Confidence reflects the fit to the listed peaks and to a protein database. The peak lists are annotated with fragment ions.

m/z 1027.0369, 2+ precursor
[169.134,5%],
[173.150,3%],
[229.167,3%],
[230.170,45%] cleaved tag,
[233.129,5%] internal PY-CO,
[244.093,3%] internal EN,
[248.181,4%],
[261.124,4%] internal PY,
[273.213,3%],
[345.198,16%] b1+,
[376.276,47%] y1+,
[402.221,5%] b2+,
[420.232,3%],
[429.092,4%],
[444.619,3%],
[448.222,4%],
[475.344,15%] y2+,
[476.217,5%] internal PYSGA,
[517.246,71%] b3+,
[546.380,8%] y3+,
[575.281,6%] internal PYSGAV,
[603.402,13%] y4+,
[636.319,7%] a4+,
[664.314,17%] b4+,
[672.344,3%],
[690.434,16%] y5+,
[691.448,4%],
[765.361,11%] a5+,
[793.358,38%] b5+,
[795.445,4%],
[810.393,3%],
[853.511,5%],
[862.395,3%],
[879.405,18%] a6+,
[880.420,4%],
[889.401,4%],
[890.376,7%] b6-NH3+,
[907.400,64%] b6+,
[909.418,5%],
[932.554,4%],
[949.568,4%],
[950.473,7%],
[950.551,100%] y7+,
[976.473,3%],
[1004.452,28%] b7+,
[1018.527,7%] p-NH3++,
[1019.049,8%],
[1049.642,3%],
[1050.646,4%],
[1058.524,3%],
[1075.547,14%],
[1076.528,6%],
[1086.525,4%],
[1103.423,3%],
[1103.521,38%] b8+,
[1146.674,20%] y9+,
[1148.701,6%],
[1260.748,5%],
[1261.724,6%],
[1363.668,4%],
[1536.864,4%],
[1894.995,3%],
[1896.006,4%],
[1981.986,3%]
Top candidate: (+229.16)-DGDFENPVPYSGAVK(+229.16) (confidence 99%)
Theoretical neutral mass: 2052.0570 Da | Mass error: +1.1 ppm | Share of listed intensity explained: 79% | Bonds covered: 13 of 14

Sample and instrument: Species sampled: Rattus norvegicus. enzyme=trypsin. Mass spectrometer used: LTQ Orbitrap Elite.